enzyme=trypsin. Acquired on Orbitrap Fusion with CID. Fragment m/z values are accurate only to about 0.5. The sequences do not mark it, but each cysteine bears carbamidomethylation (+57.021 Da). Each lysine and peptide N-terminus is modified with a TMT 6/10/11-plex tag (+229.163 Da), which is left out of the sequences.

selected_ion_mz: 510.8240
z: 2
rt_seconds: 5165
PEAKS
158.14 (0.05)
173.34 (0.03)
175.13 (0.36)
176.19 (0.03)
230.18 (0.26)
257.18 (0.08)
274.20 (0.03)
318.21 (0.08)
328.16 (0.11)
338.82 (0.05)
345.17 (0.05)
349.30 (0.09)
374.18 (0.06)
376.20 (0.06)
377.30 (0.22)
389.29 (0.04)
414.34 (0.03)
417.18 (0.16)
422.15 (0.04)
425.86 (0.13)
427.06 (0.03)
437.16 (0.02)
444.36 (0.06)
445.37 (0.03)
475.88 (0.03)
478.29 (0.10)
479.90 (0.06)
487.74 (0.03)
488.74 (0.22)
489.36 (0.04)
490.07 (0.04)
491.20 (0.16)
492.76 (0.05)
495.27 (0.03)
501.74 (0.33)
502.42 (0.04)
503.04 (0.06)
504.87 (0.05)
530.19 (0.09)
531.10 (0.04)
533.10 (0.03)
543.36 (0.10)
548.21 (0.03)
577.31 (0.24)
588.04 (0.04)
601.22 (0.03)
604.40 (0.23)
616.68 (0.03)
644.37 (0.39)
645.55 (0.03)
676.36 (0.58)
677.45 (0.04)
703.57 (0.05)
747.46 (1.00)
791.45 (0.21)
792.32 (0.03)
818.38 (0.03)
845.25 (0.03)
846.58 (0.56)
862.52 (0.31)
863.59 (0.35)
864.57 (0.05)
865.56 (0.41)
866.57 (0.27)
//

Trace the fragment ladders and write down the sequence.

The 2+ precursor ion, m/z 510.8240, has neutral mass 1019.633 Da.

The y ions, taken from the C-terminus, build up from water plus a proton (19.018):
y1 175.13: +156.11 = R
y2 274.20: +99.07 = V
y3 345.17: +70.97 = A
y4 444.36: +99.19 = V
y5 543.36: +99.00 = V
y6 644.37: +101.01 = T
From the end of the y ladder to the whole peptide (MH+): 376.27 = F with the terminal +229.16

b ladder (N-terminus first), start = proton (1.007):
b1 377.30: +376.29 = F with the terminal +229.16
b2 478.29: +100.99 = T
b3 577.31: +99.02 = V
b4 676.36: +99.05 = V
b5 747.46: +71.10 = A
b6 846.58: +99.12 = V
Mass difference, last b ion to MH+ minus H2O: 156.05 = R

Answer: the peptide is FTVVAVR, with calculated mass 1019.633 Da.

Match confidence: 99%
Peaks accounted for:
y1-NH3+	158.14
y1+	175.13
y2-NH3+	257.18
y2+	274.20
y3-NH3+	328.16
y3+	345.17
a1+	349.30
b1+	377.30
y4+	444.36
b2+	478.29
precursor-H2O++	501.74
y5+	543.36
b3+	577.31
y6+	644.37
y6+ M+1	645.55
b4+	676.36
b4+ M+1	677.45
b5+	747.46
b6+	846.58